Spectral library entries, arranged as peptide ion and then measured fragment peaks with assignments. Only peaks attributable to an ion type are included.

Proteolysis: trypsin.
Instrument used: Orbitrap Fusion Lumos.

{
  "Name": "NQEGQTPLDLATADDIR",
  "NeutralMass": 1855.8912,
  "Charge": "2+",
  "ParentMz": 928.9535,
  "x": [175.118,186.086,226.082,243.109,258.106,287.134,288.202,297.119,315.131,326.171,355.125,372.152,403.228,427.221,429.173,518.257,589.292,690.336,761.374,874.461,989.491,1102.576,1181.601,1199.623,1282.673,1300.675,1411.715,1485.743,1614.792],
  "ab": [0.09,0.04,0.18,0.30,0.02,0.02,0.54,0.05,0.04,0.04,0.05,0.11,0.10,0.02,0.02,0.04,0.05,0.13,0.13,0.30,0.18,0.06,0.04,1.00,0.03,0.23,0.05,0.11,0.04],
  "ion": ["y1","int. GQ","b2-NH3","b2","int. QE","int. GQT","y2","int. QEG-H2O","int. QEG","int. PLD","b3-NH3","b3","y3","int. TPLD","b4","y4","y5","y6","y7","y8","y9","y10","y11-H2O","y11","y12-H2O","y12","y13-NH3","y14","y15"]
}
Est. probability: 99%

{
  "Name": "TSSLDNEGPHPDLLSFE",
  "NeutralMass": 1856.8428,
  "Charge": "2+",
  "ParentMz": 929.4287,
  "x": [110.071,120.081,148.060,161.092,171.076,173.128,189.086,201.123,207.112,213.087,235.106,244.092,258.108,276.117,292.140,295.128,326.171,382.161,439.253,504.221,747.311,820.412,1038.444,1111.544,1250.522,1335.609,1354.628,1363.610,1452.643,1469.647,1476.685],
  "ab": [0.10,1.00,0.38,0.30,0.32,0.24,0.22,0.20,0.86,0.14,0.31,0.06,0.64,0.19,0.13,0.74,0.24,0.06,0.07,0.16,0.10,0.19,0.23,0.12,0.23,0.06,0.14,0.14,0.06,0.21,0.06],
  "ion": ["imm. H","imm. F","y1","a2","b2-H2O","int. SL-CO","b2","int. SL","int. SF-CO","int. PD","int. SF","int. NE","b3-H2O","b3","int. GPH","y2","int. PDL","y3","int. PDLL","b5","b7","y7","b10","y10","b12","a13","y12","b13","y13-NH3","y13","b14"]
}
Est. probability: 99%

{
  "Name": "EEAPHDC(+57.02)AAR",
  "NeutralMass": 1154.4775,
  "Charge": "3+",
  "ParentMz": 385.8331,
  "x": [102.055,110.071,141.102,158.091,169.098,175.119,207.124,231.096,235.118,241.080,246.156,253.093,317.193,477.221,592.251,729.308,826.361],
  "ab": [0.06,0.21,0.05,0.03,0.03,0.17,0.05,0.04,0.12,0.09,0.05,0.05,0.06,0.23,0.48,1.00,0.33],
  "ion": ["a1","imm. H","int. AP-CO","y1-NH3","int. AP","y1","int. PH-CO","a2","int. PH","b2-H2O","y2","int. HD","y3","y4","y5","y6","y7"]
}
Est. probability: 99%

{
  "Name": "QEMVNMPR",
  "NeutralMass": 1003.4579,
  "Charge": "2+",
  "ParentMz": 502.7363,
  "x": [101.071,104.053,175.119,214.119,230.113,240.097,241.080,255.145,258.108,272.171,345.158,371.138,372.122,386.182,389.149,403.212,470.206,471.191,500.229,517.254,584.244,599.297,616.322,747.362,858.399,876.405],
  "ab": [0.09,0.25,0.11,0.03,0.13,0.26,0.08,0.21,0.11,0.31,0.07,0.09,0.20,0.04,0.04,0.21,0.04,0.04,0.11,1.00,0.08,0.04,0.63,0.90,0.03,0.18],
  "ion": ["a1","imm. M","y1","int. VN","a2","b2-H2O","b2-NH3","y2-NH3","b2","y2","int. MVN","b3-H2O","b3-NH3","y3-NH3","b3","y3","b4-H2O","b4-NH3","y4-NH3","y4","b5-H2O","y5-NH3","y5","y6","y7-H2O","y7"]
}
Est. probability: 99%